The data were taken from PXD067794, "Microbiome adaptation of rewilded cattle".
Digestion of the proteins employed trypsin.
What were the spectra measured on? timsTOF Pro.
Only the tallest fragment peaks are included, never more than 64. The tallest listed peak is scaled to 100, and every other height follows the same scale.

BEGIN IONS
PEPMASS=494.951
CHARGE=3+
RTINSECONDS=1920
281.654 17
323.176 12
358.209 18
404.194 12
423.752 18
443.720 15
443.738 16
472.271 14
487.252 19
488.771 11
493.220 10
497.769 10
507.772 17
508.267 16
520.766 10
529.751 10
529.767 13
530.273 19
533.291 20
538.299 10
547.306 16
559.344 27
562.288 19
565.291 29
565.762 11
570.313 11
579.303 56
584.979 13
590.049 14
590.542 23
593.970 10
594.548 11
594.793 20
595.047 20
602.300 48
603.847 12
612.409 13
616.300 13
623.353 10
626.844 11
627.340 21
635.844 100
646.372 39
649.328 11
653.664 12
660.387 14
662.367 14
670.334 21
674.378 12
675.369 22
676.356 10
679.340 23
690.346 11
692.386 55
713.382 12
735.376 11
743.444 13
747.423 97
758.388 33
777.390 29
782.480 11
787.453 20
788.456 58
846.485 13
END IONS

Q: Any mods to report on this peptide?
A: Yes, modified as follows: oxidation on M11.

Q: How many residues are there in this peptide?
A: 14 residues long.

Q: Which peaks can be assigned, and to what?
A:
358.21 → y3 +PNK
602.30 → y5 +PM[Oxidation]
758.39 → y7 +GV
443.74 → y8^2 +K
529.77 → y10^2 +DG
579.30 → y11^2 +V
635.84 → y12^2 +L
692.39 → y13^2 +L
782.48 → b8
538.30 → y5-64
497.77 → y10-64^2
520.77 → y10-18^2
547.31 → y11-64^2
603.85 → y12-64^2
626.84 → y12-18^2
627.34 → y12-17^2
660.39 → y13-64^2

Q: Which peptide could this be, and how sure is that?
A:
1. VLLVDGKGVPM[Oxidation]PNK 0.99

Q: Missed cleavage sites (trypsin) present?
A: 1, C-terminal to K7.

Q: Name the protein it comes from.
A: Alpha-2-macroglobulin (A2M, Q7SIH1), residues 369 to 382.